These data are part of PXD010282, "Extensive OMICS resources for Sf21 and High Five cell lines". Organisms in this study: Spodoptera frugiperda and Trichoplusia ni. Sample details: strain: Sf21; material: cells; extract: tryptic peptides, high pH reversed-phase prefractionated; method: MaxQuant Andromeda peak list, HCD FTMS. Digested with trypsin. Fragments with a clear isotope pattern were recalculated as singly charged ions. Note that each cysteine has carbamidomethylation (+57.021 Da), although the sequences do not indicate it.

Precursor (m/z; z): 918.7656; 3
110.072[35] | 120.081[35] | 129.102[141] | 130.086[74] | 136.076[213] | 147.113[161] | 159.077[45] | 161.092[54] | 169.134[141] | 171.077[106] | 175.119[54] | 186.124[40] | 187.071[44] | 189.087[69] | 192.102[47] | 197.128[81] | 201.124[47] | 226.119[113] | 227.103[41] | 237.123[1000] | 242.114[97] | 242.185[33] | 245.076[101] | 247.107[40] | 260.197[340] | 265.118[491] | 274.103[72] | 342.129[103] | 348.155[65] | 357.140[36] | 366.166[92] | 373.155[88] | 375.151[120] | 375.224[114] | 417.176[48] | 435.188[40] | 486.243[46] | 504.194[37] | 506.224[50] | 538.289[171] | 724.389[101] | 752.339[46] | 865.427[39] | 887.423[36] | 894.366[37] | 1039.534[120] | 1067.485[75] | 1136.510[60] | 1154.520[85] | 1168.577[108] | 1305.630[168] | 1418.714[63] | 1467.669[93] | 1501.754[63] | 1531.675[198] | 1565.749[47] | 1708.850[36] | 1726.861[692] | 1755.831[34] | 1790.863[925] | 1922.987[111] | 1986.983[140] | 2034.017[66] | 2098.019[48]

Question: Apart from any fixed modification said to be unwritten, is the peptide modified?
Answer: Yes. Modification(s): oxidation on M12.

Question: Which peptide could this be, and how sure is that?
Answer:
- TYTSADEPVPQM[Oxidation]LHESEVSVYDLK 0.99

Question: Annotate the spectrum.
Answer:
237.123 a2
1790.863 y15
1726.861 y15-CH4SO
265.118 b2
260.197 y2
136.076 imm. Y
538.289 y4
1305.630 y11
147.113 y1
129.102 y1-H2O
169.134 internal-PV-CO
1986.983 y17
375.151 internal-TSAD
1039.534 y9
375.224 y3
226.119 internal-PQ
1922.987 y17-CH4SO
1168.577 y10
171.077 internal-TS-H2O
342.129 internal-DEP
724.389 y6
245.076 internal-DE
366.166 b3
373.155 internal-PQM[Oxidation]
197.128 internal-PV
130.086 y1-NH3
274.103 internal-SAD
189.087 internal-TS
348.155 b3-H2O
1501.754 y13-CH4SO
1418.714 y12
161.092 internal-TS-CO
506.224 b5-H2O
2098.019 y18-H2O
1565.749 y13
752.339 internal-PQM[Oxidation]LHE
159.077 internal-SA
187.071 internal-AD
227.103 internal-EP
435.188 b4-H2O
247.107 b2-H2O
887.423 y15-NH3++
110.072 imm. H
242.185 y2-H2O